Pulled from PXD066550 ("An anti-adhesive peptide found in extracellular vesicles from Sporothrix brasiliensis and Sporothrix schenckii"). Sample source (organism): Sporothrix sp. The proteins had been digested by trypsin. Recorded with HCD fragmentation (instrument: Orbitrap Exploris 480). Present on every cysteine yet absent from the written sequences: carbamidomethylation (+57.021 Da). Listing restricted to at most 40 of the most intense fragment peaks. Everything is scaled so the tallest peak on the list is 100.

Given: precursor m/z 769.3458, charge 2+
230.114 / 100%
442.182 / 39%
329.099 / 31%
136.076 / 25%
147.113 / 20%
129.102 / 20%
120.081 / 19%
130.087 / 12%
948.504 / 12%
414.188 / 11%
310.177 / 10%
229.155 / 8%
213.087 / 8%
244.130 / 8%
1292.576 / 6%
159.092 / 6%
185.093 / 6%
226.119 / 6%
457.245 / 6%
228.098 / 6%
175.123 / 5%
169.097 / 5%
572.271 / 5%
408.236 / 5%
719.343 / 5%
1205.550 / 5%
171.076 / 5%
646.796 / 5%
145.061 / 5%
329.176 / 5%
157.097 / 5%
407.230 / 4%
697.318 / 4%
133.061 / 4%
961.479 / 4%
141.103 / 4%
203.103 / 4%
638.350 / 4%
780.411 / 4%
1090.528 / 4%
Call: [+43.0058]-TTSDENKFDFYK
Estimated probability: 90%
Molecular formula: C68H96N16O25
Theoretical neutral mass: 1536.6733 Da
Precursor error: +2.5 ppm
Share of listed intensity explained: 36%
Backbone bonds with an ion: 10 of 11
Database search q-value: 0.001
Measured neutral mass: 1536.677 Da
Stretches of unproven order: N6-K7
Explained peaks: y1 +K at 147.113; y2 +Y at 310.177; y3 +F at 457.245; y4 +D at 572.271; y5 +F at 719.343; y7 +NK at 961.479; y8 +E at 1090.528; y9 +D at 1205.550; y10 +S at 1292.576; y10²⁺ at 646.796; y11²⁺ +T at 697.318; b1 +[+43.0058]-T at 145.061; y1-H2O at 129.102; y1-NH3 at 130.087; b2-H2O at 228.098; immonium F at 120.081; immonium Y at 136.076